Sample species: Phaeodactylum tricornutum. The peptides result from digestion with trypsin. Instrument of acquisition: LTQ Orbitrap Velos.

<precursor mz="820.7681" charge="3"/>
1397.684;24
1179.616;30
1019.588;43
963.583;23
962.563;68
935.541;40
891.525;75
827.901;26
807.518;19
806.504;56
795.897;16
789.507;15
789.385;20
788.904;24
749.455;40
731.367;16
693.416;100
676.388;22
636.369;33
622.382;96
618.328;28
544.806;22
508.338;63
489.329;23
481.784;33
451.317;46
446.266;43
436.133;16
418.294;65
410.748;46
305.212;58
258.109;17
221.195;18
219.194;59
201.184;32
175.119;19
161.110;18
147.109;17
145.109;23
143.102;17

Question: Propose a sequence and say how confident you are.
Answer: (itraq8)-LAM(ox)LAAAGC(cam)M(ox)AQELANGK(itraq8) (99%)

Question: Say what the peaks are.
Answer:
QE internal: 258.109
cleaved tag: 305.212
b1: 418.294
AGC(cam)M(ox) internal: 436.133
y1: 451.317
b2: 489.329
y2: 508.338
y3: 622.382
b3: 636.369
y4-17: 676.388
y4: 693.416
b4: 749.455
y5: 806.504
b6: 891.525
y6: 935.541
b7: 962.563
b8: 1019.588
b9: 1179.616
b11: 1397.684

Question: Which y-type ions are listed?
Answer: y1, y2, y3, y4, y5 and y6.

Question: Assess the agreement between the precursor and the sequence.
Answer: The m/z should be 820.7671 in theory, so the error is +1.2 ppm.